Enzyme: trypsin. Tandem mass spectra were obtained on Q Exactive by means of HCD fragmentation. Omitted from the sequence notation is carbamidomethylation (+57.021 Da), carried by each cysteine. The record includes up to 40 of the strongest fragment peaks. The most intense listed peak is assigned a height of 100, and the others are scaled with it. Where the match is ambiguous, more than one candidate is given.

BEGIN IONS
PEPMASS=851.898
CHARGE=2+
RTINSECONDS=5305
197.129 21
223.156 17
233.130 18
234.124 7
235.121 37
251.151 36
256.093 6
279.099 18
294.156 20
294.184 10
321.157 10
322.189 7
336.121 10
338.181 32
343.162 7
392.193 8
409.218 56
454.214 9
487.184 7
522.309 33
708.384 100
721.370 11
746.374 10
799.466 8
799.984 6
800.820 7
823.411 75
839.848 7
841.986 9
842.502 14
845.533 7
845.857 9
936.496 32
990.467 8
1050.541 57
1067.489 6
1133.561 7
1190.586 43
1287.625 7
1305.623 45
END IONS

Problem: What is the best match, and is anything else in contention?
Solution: GLYDGM[+15.9949]NLDWLAYR
Conf.: 0.99

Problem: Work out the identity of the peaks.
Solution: int YD = 279.099 | y2-NH3 = 321.157 | int YDG = 336.121 | y2 = 338.181 | int NLD = 343.162 | y3-NH3 = 392.193 | y3 = 409.218 | y4 = 522.309 | y5 = 708.384 | y6 = 823.411 | y7 = 936.496 | y8 = 1050.541 | y11-CH4SO = 1305.623

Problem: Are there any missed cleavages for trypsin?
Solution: None present.